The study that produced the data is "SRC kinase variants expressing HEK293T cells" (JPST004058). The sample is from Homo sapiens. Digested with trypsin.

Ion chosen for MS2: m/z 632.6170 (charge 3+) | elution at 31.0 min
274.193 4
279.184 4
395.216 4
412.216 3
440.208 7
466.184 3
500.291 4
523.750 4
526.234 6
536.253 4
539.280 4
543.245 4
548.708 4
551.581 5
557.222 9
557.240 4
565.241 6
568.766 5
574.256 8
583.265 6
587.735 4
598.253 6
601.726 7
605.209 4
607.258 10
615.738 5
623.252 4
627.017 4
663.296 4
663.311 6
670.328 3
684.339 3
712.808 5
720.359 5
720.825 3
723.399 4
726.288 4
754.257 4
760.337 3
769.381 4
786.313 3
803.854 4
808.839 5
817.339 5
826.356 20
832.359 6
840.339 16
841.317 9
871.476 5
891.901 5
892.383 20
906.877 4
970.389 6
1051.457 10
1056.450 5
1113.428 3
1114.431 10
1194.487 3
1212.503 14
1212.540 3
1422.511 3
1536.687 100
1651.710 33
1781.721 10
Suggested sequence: IMDPNIVGSEHY(ph)DVAR [very likely]
Mods: phosphorylation on Y12
Formula: C78H123N22O29PS
Calculated monoisotopic mass: 1894.8285 Da
Precursor mass error: +0.4 ppm
Bonds covered: 6 of 15
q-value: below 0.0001
Protein: ATP synthase F(1) complex subunit beta, mitochondrial (ATP5F1B, P06576)
Residues: 407-422
Species: Homo sapiens
Order taken from the database: I1-M2, P4-N5, G8-E10, H11-R16
Fragment ions:
  548.71 y9-NH3(2+)
  557.22 y9(2+)
  663.30 y11(2+)
  684.34 b6
  760.34 y13-NH3(2+)
  817.34 b14-NH3(2+)
  826.36 y14(2+)
  840.34 y6
  1113.43 y9
  1194.49 y10-H2O
  1212.50 y10
  1536.69 y13
  1651.71 y14